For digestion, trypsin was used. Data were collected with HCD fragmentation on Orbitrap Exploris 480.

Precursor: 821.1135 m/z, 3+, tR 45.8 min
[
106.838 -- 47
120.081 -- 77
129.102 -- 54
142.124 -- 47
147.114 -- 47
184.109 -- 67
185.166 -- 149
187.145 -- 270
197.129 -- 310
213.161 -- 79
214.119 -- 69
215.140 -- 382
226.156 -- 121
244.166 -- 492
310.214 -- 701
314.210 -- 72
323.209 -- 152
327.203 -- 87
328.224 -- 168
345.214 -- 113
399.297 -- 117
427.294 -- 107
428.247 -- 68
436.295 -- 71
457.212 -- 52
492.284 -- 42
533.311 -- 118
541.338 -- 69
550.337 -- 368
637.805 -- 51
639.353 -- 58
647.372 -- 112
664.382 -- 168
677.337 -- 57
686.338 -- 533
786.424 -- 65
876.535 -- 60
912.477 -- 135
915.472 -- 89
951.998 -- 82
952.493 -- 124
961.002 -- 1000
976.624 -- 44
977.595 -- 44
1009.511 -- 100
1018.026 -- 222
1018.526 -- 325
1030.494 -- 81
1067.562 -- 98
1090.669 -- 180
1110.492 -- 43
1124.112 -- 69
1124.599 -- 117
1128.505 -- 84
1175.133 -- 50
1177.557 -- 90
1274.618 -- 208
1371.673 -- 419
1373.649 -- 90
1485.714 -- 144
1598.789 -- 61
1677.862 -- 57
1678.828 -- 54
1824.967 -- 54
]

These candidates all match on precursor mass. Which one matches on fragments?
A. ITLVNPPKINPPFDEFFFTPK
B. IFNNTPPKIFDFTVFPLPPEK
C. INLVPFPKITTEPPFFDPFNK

Answer: A
For the b and y ions, the match counts are 26 for A, 2 for B and 1 for C.

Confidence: 0.99
Annotated peaks: 120.081: immonium F, 129.102: y1-18, 147.114: y1, 185.166: int. LV-28, 187.145: a2, 197.129: b2-18, 213.161: int. LV, 214.119: int. VN, 215.140: b2, 226.156: y2-18, 244.166: y2, 310.214: b3-18, 314.210: int. TLV, 323.209: int. PPK, 327.203: y3-18, 328.224: b3, 345.214: y3, 399.297: a4, 427.294: b4, 436.295: int. PPKI, 457.212: int. PPFD, 492.284: y4, 541.338: b5, 550.337: int. PPKIN, 637.805: y10^2, 639.353: y5, 677.337: y11-18^2, 686.338: y11^2, 786.424: y6, 912.477: y15^2, 915.472: y7, 951.998: y16-18^2, 952.493: y16-17^2, 961.002: y16^2, 976.624: b9, 1009.511: y17-17^2, 1018.026: y17^2, 1018.526: y17^2 iso1, 1030.494: y8, 1067.562: y18^2, 1090.669: b10, 1124.112: y19^2, 1177.557: y9, 1274.618: y10, 1371.673: y11, 1485.714: y12, 1598.789: y13